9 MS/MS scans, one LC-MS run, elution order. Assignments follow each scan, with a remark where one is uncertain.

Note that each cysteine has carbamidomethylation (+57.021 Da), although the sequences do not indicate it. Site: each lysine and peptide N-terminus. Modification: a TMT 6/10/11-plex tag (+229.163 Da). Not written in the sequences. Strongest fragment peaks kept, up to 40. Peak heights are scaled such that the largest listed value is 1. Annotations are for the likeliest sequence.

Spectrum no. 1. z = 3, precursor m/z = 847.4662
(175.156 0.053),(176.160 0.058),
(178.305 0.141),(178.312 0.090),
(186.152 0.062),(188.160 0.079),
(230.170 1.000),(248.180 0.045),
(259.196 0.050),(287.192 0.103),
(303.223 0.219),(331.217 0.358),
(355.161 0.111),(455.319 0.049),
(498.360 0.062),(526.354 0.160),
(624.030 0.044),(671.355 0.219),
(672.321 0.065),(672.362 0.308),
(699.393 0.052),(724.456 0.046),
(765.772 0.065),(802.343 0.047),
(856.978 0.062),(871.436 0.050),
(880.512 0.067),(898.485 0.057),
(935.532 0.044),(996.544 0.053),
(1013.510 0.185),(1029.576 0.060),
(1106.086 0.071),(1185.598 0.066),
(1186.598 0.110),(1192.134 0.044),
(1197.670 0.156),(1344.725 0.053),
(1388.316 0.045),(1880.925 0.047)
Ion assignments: 672.32 is y6; 1029.58 is y7; 1197.67 is y9; 331.22 is b1; 671.36 is b4; 871.44 is b6; 672.36 is b8 2+; 303.22 is a1; 355.16 is PEQ internal; 526.35 is PAK internal; 880.51 is PAKPEQ internal; 898.49 is PQDAEK internal; 230.17 is intact tag
Interpretation: TPQDAEKDPAKPEQVEA (90%)
Monoisotopic mass: 2539.3738 Da
Matched intensity: 61%
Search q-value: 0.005
Termini: one end was not made by the enzyme

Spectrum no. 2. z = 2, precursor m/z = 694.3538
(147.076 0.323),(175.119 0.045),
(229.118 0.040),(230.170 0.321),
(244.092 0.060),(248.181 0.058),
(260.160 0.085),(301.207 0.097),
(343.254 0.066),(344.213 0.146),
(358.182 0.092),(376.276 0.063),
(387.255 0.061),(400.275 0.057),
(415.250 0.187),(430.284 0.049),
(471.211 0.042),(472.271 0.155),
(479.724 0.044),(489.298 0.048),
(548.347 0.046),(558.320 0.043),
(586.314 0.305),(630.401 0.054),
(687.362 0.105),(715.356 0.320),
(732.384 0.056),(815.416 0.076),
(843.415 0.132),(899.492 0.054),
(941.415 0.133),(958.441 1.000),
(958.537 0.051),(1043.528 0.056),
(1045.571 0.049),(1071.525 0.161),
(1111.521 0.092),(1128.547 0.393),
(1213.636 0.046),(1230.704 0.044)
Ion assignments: 147.08 is y1; 260.16 is y2; 344.21 is b1; 415.25 is b2; 472.27 is b3; 586.31 is b4; 715.36 is b5; 843.42 is b6; 958.44 is b7; 1071.53 is b8; 1128.55 is b9; 941.42 is b7-NH3; 1111.52 is b9-NH3; 387.26 is a2; 558.32 is a4; 687.36 is a5; 815.42 is a6; 1043.53 is a8; 229.12 is DL internal; 244.09 is NE internal; 230.17 is intact tag
Interpretation: NAGNEQDLGIQ (99%)
Monoisotopic mass: 1386.6942 Da
Matched intensity: 80%
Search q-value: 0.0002
Termini: one end was not made by the enzyme

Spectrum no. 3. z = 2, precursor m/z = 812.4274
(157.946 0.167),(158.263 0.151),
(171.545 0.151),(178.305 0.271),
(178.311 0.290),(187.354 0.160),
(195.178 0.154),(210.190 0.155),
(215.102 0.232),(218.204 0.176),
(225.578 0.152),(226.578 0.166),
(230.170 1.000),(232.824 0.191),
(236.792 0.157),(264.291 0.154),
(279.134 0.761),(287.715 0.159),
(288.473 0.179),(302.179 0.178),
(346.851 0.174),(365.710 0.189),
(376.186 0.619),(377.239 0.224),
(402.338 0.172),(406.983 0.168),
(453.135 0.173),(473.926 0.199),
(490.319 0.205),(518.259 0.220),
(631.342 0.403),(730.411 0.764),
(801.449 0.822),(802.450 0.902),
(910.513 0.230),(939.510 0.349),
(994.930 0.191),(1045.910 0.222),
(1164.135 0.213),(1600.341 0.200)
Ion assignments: 279.13 is y2; 376.19 is y3; 518.26 is b2; 631.34 is b3; 730.41 is b4; 801.45 is b5; 230.17 is intact tag
Interpretation: QCIVAHPVNPPY (99%)
Monoisotopic mass: 1622.8442 Da
Matched intensity: 39%
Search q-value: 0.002
Termini: one end was not made by the enzyme

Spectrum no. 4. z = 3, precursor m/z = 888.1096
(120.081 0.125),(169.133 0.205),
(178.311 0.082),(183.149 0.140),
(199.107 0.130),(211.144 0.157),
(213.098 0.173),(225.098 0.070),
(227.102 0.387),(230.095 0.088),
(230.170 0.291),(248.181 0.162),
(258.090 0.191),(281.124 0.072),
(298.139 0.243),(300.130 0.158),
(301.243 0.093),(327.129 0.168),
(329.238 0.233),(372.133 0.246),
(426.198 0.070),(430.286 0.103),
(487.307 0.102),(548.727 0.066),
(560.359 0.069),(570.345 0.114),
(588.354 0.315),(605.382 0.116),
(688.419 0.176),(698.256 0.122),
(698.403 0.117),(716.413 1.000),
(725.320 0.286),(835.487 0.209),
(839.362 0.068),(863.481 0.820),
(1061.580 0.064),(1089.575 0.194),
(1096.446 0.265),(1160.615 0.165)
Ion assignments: 213.10 is y2; 300.13 is y3; 725.32 is y7; 839.36 is y8; 1096.45 is y10; 548.73 is y10 2+; 329.24 is b1; 430.29 is b2; 487.31 is b3; 588.35 is b4; 716.41 is b5; 863.48 is b6; 1089.58 is b8; 1160.62 is b9; 570.35 is b4-H2O; 698.40 is b5-H2O; 301.24 is a1; 560.36 is a4; 688.42 is a5; 835.49 is a6; 1061.58 is a8; 183.15 is PL-CO internal; 199.11 is PE-CO internal; 211.14 is PL internal; 225.10 is SH internal; 227.10 is PE internal; 230.10 is PC-CO internal; 258.09 is PC internal; 298.14 is PEA internal; 327.13 is PND internal; 372.13 is PCN internal; 426.20 is PNDV internal; 698.26 is PCNPND internal; 120.08 is imm. F; 230.17 is intact tag
Interpretation: VTGTQFPEAPLPVPCNPNDVSHG (99%)
Monoisotopic mass: 2661.3060 Da
Matched intensity: 92%
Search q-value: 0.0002
Termini: one end was not made by the enzyme

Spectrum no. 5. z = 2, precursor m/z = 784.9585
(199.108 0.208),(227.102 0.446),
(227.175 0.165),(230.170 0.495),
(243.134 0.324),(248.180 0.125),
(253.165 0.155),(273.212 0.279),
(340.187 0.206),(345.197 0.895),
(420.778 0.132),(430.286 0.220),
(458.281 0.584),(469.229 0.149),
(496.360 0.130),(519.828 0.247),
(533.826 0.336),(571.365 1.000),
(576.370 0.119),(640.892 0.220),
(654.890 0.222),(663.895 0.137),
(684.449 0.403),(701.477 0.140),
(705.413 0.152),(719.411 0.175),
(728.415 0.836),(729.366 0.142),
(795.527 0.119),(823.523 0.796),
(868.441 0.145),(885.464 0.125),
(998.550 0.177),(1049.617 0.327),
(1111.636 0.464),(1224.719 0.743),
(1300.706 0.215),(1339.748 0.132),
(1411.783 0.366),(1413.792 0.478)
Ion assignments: 729.37 is y6; 885.46 is y7; 998.55 is y8; 1111.64 is y9; 1224.72 is y10; 345.20 is b1; 458.28 is b2; 571.37 is b3; 684.45 is b4; 420.78 is b5 2+; 533.83 is b7 2+; 654.89 is b9 2+; 719.41 is b10 2+; 243.13 is y2-H2O; 868.44 is y7-NH3; 823.52 is b5-NH3; 1049.62 is b7-NH3; 430.29 is a2; 199.11 is PE-CO internal; 227.10 is PE internal; 227.18 is IL internal; 340.19 is PEL internal; 469.23 is PELE internal; 496.36 is ILLR internal; 230.17 is intact tag
Interpretation: DILLRPELEEL (99%)
Monoisotopic mass: 1567.9024 Da
Matched intensity: 71%
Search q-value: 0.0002
Termini: one end was not made by the enzyme

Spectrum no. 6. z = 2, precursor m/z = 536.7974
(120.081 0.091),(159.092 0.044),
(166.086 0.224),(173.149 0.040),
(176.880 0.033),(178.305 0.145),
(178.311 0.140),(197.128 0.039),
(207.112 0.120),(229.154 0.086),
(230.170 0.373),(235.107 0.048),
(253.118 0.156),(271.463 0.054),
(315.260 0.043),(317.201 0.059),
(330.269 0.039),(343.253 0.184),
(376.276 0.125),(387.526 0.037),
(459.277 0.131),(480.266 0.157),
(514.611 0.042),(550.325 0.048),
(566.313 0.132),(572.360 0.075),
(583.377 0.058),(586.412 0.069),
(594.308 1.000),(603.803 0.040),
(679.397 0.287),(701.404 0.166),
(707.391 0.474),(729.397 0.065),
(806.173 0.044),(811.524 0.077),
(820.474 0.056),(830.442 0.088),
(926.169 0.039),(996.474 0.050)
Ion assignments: 166.09 is y1; 253.12 is y2; 317.20 is b1; 480.27 is b2; 594.31 is b3; 707.39 is b4; 820.47 is b5; 235.11 is y2-H2O; 566.31 is a3; 679.40 is a4; 120.08 is imm. F; 230.17 is intact tag
Interpretation: SYNLISF (99%)
Monoisotopic mass: 1071.5804 Da
Matched intensity: 59%
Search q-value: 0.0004
Termini: one end was not made by the enzyme

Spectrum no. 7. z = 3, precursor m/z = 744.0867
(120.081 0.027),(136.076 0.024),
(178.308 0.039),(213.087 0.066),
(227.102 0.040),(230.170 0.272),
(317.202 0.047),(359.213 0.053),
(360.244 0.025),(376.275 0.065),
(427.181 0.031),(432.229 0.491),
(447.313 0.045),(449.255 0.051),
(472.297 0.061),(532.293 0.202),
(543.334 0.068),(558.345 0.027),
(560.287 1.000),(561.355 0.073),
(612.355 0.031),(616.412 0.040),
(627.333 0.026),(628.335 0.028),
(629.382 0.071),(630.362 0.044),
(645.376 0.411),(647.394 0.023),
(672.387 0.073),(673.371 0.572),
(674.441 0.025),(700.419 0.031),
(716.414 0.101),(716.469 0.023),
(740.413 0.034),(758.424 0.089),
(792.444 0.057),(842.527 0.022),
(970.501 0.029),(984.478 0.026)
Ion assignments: 558.35 is b3; 629.38 is b4; 792.44 is b5; 612.36 is b4-NH3; 136.08 is imm. Y; 230.17 is intact tag
Interpretation: TNIAYPTLVVELMPNGLR (35%); else something else (65%)

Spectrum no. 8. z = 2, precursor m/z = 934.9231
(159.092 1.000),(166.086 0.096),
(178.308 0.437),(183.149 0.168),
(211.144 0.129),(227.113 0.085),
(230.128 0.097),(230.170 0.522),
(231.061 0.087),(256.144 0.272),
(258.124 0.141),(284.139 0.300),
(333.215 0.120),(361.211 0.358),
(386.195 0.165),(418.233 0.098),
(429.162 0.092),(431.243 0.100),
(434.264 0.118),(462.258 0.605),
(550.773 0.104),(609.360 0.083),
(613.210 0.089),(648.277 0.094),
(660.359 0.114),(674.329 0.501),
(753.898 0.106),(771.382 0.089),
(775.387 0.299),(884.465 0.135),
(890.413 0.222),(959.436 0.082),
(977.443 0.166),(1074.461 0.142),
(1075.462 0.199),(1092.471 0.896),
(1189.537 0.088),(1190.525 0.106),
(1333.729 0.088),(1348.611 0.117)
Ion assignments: 166.09 is y1; 361.21 is b1; 462.26 is b2; 660.36 is b4; 775.39 is b5; 890.41 is b6; 977.44 is b7; 1092.47 is b8; 959.44 is b7-H2O; 1074.46 is b8-H2O; 333.22 is a1; 434.26 is a2; 230.13 is WA-CO internal; 231.06 is DD internal; 256.14 is PW-CO internal; 258.12 is WA internal; 284.14 is PW internal; 429.16 is PTDD internal; 159.09 is imm. W; 230.17 is intact tag
Interpretation: MTPTDDSDPWWAAF (99%)
Monoisotopic mass: 1867.8290 Da
Matched intensity: 66%
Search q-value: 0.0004
Termini: one end was not made by the enzyme

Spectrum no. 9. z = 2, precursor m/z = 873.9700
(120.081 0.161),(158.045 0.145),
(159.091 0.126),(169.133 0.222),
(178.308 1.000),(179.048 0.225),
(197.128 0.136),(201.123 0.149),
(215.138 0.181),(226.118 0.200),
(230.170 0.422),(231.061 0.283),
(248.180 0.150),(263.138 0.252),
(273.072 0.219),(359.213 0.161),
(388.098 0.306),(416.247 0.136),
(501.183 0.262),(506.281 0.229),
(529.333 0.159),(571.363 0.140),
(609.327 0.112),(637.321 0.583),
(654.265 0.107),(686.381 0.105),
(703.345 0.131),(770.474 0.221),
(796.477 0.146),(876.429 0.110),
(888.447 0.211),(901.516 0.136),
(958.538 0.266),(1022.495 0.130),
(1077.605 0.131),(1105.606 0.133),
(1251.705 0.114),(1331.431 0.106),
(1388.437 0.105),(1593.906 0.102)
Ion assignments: 263.14 is y2; 359.21 is b1; 506.28 is b2; 637.32 is b3; 888.45 is b6; 609.33 is a3; 120.08 is imm. F; 230.17 is intact tag
Interpretation: EFMPPGLQELIPF (65%); else something else (35%)

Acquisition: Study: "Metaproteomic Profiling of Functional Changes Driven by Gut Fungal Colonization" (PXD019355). Species: Mus musculus. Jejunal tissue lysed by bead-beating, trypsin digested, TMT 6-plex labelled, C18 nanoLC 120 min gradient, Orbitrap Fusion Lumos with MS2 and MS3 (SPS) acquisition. Sample details: material: jejunal tissue. Digestion protease: trypsin. Spectra were recorded on Orbitrap Fusion Lumos using HCD fragmentation.